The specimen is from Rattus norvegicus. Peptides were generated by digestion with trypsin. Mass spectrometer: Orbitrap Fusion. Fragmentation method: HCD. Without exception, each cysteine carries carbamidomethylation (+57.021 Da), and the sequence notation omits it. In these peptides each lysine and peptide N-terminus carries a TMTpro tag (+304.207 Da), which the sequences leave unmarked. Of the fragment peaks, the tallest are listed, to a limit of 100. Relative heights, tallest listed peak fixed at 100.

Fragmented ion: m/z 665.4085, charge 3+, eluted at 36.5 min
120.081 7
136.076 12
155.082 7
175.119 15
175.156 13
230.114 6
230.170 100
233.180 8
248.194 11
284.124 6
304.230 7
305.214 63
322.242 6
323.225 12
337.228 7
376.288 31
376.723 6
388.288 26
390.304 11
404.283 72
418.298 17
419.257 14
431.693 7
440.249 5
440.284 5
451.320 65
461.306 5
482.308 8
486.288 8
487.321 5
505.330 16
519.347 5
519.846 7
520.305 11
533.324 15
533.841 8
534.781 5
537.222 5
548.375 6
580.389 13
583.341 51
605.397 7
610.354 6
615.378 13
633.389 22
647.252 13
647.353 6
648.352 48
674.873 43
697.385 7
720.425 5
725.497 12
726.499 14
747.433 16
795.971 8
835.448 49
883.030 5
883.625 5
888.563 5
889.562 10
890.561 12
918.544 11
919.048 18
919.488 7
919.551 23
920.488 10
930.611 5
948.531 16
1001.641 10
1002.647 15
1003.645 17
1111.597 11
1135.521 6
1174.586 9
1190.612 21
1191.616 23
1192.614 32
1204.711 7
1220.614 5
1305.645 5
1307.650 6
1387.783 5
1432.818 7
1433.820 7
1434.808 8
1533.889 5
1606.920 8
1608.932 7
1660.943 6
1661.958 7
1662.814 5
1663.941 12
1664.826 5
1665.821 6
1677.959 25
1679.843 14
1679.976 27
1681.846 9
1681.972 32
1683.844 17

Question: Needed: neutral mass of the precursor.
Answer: In daltons, 1993.204, from (m/z − 1.00728) × 3.

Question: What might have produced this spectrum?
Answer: VTQSDLYKK [confident]

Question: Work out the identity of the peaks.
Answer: 451.32 y1 | 883.63 y2 | 580.39 y4^2+ | 795.97 y8^2+ | 404.28 b1 | 505.33 b2 | 633.39 b3 | 720.43 b4 | 835.45 b5 | 948.53 b6 | 1111.60 b7 | 487.32 b2-H2O | 615.38 b3-H2O | 376.29 a1 | 605.40 a3 | 136.08 imm. Y | 305.21 intact tag

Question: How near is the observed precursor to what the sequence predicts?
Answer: By calculation the m/z is 665.4083, which means an error of +0.4 ppm.

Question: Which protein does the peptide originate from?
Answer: Tumor protein D54 (Tpd52l2, Q6PCT3), residues 120 to 128.

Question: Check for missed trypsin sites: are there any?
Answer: 1, after K8.

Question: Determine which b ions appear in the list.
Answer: b1, b2, b3, b4, b5, b6 and b7.